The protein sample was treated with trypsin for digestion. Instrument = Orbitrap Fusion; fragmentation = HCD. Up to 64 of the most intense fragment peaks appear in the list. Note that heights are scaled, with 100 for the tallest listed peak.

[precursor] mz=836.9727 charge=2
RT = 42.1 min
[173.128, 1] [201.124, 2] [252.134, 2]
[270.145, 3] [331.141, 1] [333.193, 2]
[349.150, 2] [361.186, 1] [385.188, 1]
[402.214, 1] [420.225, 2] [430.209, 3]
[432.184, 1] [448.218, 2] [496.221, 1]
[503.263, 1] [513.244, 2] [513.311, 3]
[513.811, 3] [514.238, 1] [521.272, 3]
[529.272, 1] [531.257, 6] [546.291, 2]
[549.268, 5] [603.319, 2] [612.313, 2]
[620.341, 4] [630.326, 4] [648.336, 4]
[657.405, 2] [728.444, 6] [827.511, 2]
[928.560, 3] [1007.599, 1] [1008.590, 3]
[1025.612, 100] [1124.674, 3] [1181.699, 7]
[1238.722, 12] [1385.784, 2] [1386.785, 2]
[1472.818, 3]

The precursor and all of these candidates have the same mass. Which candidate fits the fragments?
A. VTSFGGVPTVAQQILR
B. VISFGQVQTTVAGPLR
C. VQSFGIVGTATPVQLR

A (VTSFGGVPTVAQQILR).

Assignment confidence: 99%
Peak labels:
m/z 657.405: y5
m/z 728.444: y6 +A
m/z 827.511: y7 +V
m/z 928.560: y8 +T
m/z 1025.612: y9 +P
m/z 513.311: y9^2
m/z 1124.674: y10 +V
m/z 1181.699: y11 +G
m/z 1238.722: y12 +G
m/z 1385.784: y13 +F
m/z 1472.818: y14 +S
m/z 201.124: b2 +VT
m/z 549.268: b6
m/z 648.336: b7 +V
m/z 1007.599: y9-H2O
m/z 1008.590: y9-NH3
m/z 270.145: b3-H2O
m/z 531.257: b6-H2O
m/z 630.326: b7-H2O
m/z 173.128: a2
m/z 521.272: a6
m/z 620.341: a7
m/z 349.150: internal SFGG
m/z 361.186: internal FGGV
m/z 513.811: y9^2 isotope
m/z 1386.785: y13 isotope